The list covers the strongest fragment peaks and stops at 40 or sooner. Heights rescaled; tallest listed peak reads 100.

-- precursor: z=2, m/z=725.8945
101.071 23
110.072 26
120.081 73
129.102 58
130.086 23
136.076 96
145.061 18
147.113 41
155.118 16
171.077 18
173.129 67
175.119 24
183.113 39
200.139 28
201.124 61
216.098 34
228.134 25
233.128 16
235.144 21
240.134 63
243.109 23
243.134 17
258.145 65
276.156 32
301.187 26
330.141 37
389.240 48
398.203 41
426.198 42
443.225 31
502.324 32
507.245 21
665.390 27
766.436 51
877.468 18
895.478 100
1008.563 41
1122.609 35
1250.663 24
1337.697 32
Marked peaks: 129.10 y1-18 | 130.09 y1-17 | 136.08 imm Y | 145.06 int(SG) | 147.11 y1 | 173.13 a2 | 183.11 b2-18 | 200.14 int(NI-28) | 201.12 b2 | 216.10 int(SGA) | 228.13 int(NI) | 240.13 b3-18 | 243.11 int(GAN) | 243.13 int(IE) | 258.15 b3 | 276.16 y2 | 330.14 int(SGAN) | 389.24 y3 | 426.20 b5-17 | 443.23 b5 | 502.32 y4 | 507.25 int(IETY) | 665.39 y5 | 766.44 y6 | 877.47 y7-18 | 895.48 y7 | 1008.56 y8 | 1122.61 y9 | 1250.66 y11 | 1337.70 y12
Rank 1: ISGANIETYLLEK [near certain]
Modifications: none; Calculated mass: 1449.7715 Da; Mass error: +2.0 ppm; Intensity explained: 81%; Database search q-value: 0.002; Precursor neutral mass: 1449.774 Da; Residues the ladder does not order: none

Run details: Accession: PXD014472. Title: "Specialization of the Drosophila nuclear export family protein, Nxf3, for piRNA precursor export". The specimen is from Drosophila melanogaster. Sample details: strain: w1118; material: ovary; genotype: wild type (control); time: 3-5 days old; treatment: Nxf3 immunoprecipitation; extract: anti-Nxf3 immunoprecipitate, on-bead trypsin digest. Peptides were produced with trypsin as the protease. MS/MS on Q Exactive HF, fragmentation by HCD.